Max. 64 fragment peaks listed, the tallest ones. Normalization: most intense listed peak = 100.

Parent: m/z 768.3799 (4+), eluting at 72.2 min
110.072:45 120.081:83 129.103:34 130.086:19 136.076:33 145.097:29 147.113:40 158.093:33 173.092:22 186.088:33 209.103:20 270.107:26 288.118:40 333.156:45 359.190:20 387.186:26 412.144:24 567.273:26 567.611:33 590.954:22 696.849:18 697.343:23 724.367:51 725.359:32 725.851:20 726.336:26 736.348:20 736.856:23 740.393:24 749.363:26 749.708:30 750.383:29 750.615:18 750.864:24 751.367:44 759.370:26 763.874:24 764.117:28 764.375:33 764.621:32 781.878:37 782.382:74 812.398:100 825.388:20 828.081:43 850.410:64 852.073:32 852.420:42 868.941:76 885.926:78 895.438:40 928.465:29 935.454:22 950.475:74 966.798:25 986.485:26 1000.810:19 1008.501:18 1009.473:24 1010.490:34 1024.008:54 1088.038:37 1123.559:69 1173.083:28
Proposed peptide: ATDVMAHVAGFTVAHDVSARDWQMRNGK [fairly high, 90%]
Mods: none; Precursor mass error: +7.9 ppm; Backbone bonds with an ion: 14 of 27; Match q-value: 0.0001; Source protein: Oxaloacetate tautomerase Fahd2a, mitochondrial (Fahd2a, Q3TC72); Position in protein: 175-202; Species: Mus musculus; Measured neutral mass: 3069.490 Da; Order not shown by the fragments: M5-A6, G10-T12, V17-G27
Labelled peaks: b16++ = 812.398; immonium F = 120.081; y15++ = 885.926; y21+++ = 782.382; y20++ = 1123.559; y14++ = 850.410; y12++ = 724.367; immonium H = 110.072; y22+++ = 828.081; b3+ = 288.118; y1+ = 147.113; y24+++ = 895.438; y19++ = 1088.038; y13++ = 781.878; y1-H2O+ = 129.103; b20-NH3++ = 1010.490; y14+++ M+1 = 567.611; precursor-NH3++++ M+1 = 764.375; precursor-NH3++++ M+2 = 764.621; y25+++ = 928.465; a2+ = 145.097; precursor-NH3++++ = 764.117; y21++ = 1173.083; y20+++ = 749.363; b4+ = 387.186; b3-H2O+ = 270.107; y14+++ = 567.273; b7+ = 726.336; y26+++ = 966.798; precursor-H2O++++ = 763.874; y27++++ M+1 = 750.864; b2+ = 173.092; y16++ = 935.454; y15+++ = 590.954; AH internal = 209.103; a4+ = 359.190; b8+ = 825.388; y1-NH3+ = 130.086; y27++++ = 750.615

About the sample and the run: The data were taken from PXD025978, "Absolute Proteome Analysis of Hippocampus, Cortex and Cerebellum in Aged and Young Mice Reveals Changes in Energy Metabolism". The sample analysed here came from Mus musculus. Brain regions lysed in SDS; MED FASP digestion with LysC then trypsin without cysteine alkylation; LC-MS/MS on Q Exactive HF; MaxQuant analysis with total protein approach quantification. The sample: strain: C57BL/10J; extract: SDS lysate, MED FASP LysC and trypsin digest. Enzymatic digestion was performed using trypsin. MS2 spectra: HCD, acquired on Q Exactive HF.